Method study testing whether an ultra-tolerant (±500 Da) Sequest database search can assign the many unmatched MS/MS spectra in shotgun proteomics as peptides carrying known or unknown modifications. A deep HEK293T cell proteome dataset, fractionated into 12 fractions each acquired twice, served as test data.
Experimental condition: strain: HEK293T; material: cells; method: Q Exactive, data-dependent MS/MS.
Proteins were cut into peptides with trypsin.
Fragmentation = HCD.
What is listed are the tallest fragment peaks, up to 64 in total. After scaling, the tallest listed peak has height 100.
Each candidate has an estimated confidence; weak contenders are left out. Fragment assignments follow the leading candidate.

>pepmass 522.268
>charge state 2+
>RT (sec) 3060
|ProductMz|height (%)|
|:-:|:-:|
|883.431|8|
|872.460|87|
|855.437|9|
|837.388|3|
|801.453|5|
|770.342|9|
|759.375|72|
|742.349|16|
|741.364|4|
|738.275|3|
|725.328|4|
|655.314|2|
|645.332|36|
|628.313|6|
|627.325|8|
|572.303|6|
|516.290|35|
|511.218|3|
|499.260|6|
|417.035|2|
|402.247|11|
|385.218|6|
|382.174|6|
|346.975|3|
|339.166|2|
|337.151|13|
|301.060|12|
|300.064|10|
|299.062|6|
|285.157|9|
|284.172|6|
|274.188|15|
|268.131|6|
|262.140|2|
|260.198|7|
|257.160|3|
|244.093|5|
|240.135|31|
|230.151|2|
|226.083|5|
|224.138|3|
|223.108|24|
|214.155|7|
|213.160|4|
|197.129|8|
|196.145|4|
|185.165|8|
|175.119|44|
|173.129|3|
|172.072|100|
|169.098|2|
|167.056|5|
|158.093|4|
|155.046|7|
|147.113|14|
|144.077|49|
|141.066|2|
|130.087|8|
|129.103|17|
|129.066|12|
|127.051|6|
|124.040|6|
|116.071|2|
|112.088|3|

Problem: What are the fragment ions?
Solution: 112.088: R-NH3 immonium | 144.077: a_1 | 158.093: y_1-NH3 | 172.072: b_1 | 175.119: y_1 | 226.083: int. NE-H2O | 244.093: int. NE | 257.160: a_2 | 268.131: b_2-NH3 | 274.188: y_2 | 285.157: b_2 | 382.174: b_3-NH3 | 385.218: y_3-NH3 | 402.247: y_3 | 499.260: y_4-NH3 | 511.218: b_4-NH3 | 516.290: y_4 | 627.325: y_5-H2O | 645.332: y_5 | 741.364: y_6-H2O | 742.349: y_6-NH3 | 759.375: y_6 | 770.342: b_6 | 855.437: y_7-NH3 | 872.460: y_7

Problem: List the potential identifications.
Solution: [Carbamyl]-QLNENQVR - 99%

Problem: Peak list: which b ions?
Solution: b1, b2 and b6.

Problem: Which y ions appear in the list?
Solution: y1, y2, y3, y4, y5, y6 and y7.

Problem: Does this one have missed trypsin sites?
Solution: Count: 0.